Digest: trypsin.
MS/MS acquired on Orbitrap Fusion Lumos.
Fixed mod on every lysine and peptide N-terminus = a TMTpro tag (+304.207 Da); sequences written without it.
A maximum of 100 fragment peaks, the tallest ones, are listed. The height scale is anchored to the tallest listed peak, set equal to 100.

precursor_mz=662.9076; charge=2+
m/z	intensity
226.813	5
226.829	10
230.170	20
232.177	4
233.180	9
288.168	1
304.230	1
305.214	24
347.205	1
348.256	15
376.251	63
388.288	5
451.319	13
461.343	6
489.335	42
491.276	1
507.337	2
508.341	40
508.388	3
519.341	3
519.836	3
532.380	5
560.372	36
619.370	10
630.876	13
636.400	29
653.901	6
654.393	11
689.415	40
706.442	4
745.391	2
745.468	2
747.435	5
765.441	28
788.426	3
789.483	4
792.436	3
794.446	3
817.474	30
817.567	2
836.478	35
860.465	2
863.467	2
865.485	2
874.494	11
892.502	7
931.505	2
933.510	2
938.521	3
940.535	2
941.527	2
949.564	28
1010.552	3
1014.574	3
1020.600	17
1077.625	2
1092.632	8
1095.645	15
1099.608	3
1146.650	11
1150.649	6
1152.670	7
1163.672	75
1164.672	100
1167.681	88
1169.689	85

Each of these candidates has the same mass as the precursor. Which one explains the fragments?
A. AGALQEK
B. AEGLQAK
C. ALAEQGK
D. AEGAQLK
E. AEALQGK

ALAEQGK, listed as C.

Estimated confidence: confident
Ions assigned: 376.25 b1, 489.34 b2, 508.34 y2, 689.42 b4, 560.37 b3, 836.48 y5, 817.47 b5, 636.40 y3, 949.56 y6, 765.44 y4, 305.21 intact tag, 348.26 a1, 451.32 y1, 874.49 b6, 654.39 prec-NH3²⁺, 619.37 y3-NH3, 461.34 a2, 653.90 prec-H2O²⁺, 747.44 y4-H2O, 532.38 a3, 789.48 a5